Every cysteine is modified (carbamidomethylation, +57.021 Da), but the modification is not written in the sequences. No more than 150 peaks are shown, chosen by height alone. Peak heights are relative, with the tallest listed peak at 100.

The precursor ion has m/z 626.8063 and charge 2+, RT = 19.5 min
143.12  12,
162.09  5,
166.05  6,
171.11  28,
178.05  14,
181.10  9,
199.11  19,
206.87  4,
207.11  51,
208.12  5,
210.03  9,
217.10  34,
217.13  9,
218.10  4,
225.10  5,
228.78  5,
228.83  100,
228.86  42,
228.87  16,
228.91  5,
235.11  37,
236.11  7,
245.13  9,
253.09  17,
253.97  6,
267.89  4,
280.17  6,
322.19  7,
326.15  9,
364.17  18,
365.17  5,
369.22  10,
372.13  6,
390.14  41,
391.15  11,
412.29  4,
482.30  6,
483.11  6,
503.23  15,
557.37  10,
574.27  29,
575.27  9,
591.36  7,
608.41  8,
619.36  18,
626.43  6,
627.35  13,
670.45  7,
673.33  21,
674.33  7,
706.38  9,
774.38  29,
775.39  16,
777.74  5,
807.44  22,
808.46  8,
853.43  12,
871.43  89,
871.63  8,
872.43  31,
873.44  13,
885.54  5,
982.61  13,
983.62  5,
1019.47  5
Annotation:
- 166.05: y1+
- 253.09: y2+
- 390.14: y3+
- 503.23: y4+
- 574.27: y5+
- 673.33: y6+
- 774.38: y7+
- 871.43: y8+
- 235.11: b2+
- 326.15: y3-CH4SO+
- 372.13: y3-H2O+
- 807.44: y8-CH4SO+
- 853.43: y8-H2O+
- 217.10: b2-H2O+
- 364.17: b3-H2O+
- 207.11: a2+
- 143.12: int. VA-CO
- 171.11: int. VA
- 181.10: int. PT-H2O
- 199.11: int. PT
- 217.13: int. FP-CO
- 225.10: int. HS
- 245.13: int. FP
- 322.19: int. ALH
- 369.22: int. PTVA
- 482.30: int. PTVAL
- 619.36: int. PTVALH
- 208.12: a2+ isotope
- 218.10: b2-H2O+ isotope
- 236.11: b2+ isotope
- 365.17: b3-H2O+ isotope
- 391.15: y3+ isotope
- 575.27: y5+ isotope
- 674.33: y6+ isotope
- 775.39: y7+ isotope
- 872.43: y8+ isotope
- 873.44: y8+ 2nd isotope
Peptide matches: {"FSFPTVALHSM[Oxidation]": "confident, 99%"}
Modified residues: oxidation on M11; Elemental formula: C58H85N13O16S; Error: +1.8 ppm; Matched intensity: 67%; Protein match: Probable ATP-dependent RNA helicase DDX49 (DDX49, Q9Y6V7); Stretches of unproven order: F1-S2

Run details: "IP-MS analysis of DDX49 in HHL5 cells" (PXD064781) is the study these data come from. The biological material was derived from Homo sapiens. The study looks for proteins that bind the RNA helicase DDX49 in a cell model of fatty liver disease. Human hepatocyte HHL5 cells overexpressing Flag-tagged DDX49 were treated with oleic and palmitic acid for 24 hours, and DDX49 complexes were pulled down with anti-Flag beads and identified by LC-MS/MS. Sample conditions: strain: HHL5; material: hepatocyte cell line cells; treatment: oleic acid/palmitic acid; time: 24 h; extract: anti-Flag immunoprecipitation, SDS-PAGE lane. Enzyme: trypsin. Acquisition: HCD on Orbitrap Exploris 480.